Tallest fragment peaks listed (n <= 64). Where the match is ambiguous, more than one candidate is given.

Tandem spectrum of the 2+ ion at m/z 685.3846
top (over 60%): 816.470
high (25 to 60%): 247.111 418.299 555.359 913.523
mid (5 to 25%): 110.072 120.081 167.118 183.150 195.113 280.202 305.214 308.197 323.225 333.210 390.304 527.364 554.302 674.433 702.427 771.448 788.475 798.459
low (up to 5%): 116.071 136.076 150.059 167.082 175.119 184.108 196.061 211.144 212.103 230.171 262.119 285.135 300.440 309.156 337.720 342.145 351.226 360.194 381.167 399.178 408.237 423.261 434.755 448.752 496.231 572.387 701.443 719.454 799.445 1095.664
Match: (tmtpro)-IHFNPPLPM (prob. 99%)
Formula: C59[13C]7H101N13[15N]2O14S | Theoretical neutral mass: 1368.7549 Da | Intensity explained: 87% | Cleavages seen: 8 of 8 | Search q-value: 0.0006 | Protein match: Amine oxidase [flavin-containing] B (MAOB, P27338) | Position in protein: 272-280 | Observed mass: 1368.755 Da | Specificity: one end was not made by the enzyme
Matched peaks:
110.072	imm(H)
120.081	imm(F)
150.059	y1
167.118	PP-CO internal
183.150	PL-CO internal
184.108	NP-CO internal
195.113	PP internal
211.144	PL internal
212.103	NP internal
247.111	y2
262.119	FN internal
285.135	HF internal
305.214	cleaved tag
308.197	PPL internal
309.156	NPP internal
360.194	y3
390.304	a1
399.178	HFN internal
418.299	b1
448.752	b5-NH3^2+
496.231	HFNP internal
527.364	a2
554.302	y5
555.359	b2
674.433	a3
702.427	b3
788.475	a4
798.459	b4-H2O
799.445	b4-NH3
816.470	b4
913.523	b5

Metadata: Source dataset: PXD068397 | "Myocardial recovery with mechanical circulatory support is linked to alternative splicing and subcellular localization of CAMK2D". The sample originates from Homo sapiens. Heart tissue reduced/alkylated (TCEP, chloroacetamide), SP3 Lys-C/trypsin digestion, TiO2 then Fe-NTA phosphopeptide enrichment, TMTpro labelling, high-pH reversed-phase fractionation into 12 fractions, nanoLC C18 on Q Exactive HF-X, DDA top15 HCD. The peptides come from proteins digested with trypsin. The mass spectrometer was Q Exactive HF-X. Where isotope peaks gave a fragment's charge, it was converted to its singly charged m/z.